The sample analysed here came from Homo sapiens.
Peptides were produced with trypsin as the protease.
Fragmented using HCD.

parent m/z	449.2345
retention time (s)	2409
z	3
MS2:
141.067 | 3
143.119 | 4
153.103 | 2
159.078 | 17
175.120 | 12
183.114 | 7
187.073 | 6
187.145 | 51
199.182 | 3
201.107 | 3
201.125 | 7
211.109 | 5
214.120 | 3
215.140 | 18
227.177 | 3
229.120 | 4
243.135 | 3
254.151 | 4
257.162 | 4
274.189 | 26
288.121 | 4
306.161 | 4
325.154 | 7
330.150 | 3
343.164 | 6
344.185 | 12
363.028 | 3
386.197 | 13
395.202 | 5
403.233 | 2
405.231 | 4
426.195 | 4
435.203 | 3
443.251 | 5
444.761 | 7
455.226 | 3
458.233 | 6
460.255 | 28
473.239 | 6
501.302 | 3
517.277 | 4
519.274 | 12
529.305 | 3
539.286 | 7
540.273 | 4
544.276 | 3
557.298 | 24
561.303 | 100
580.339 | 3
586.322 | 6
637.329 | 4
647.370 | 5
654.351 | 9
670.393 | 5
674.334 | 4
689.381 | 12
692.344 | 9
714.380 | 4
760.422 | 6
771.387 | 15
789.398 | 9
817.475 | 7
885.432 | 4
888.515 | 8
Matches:
1. TLEVNPMTGEVR: firm, 99%
Modifications: none
Monoisotopic mass: 1344.6708 Da
Error: +8.1 ppm
Explained intensity: 75%
Bond coverage: 10 of 11
Organism: Homo sapiens
Residues whose order the peaks leave open: T1-L2
Assignments:
175.120: y1 +R
274.189: y2 +V
403.233: y3 +E
460.255: y4 +G
561.303: y5 +T
692.344: y6 +M
789.398: y7 +P
395.202: y7++
215.140: b2 +TL
344.185: b3 +E
443.251: b4 +V
557.298: b5 +N
654.351: b6 +P
257.162: y2-NH3
544.276: y5-NH3
674.334: y6-H2O
771.387: y7-H2O
386.197: y7-H2O++
885.432: y8-H2O
539.286: b5-H2O
540.273: b5-NH3
637.329: b6-NH3
187.145: a2
529.305: a5
141.067: internal-TG-H2O
159.078: internal-TG
187.073: internal-GE
201.125: internal-EV-CO
211.109: internal-EV-H2O
214.120: internal-VN
229.120: internal-EV
243.135: internal-LE
288.121: internal-TGE
325.154: internal-EVN-H2O
330.150: internal-PMT
343.164: internal-EVN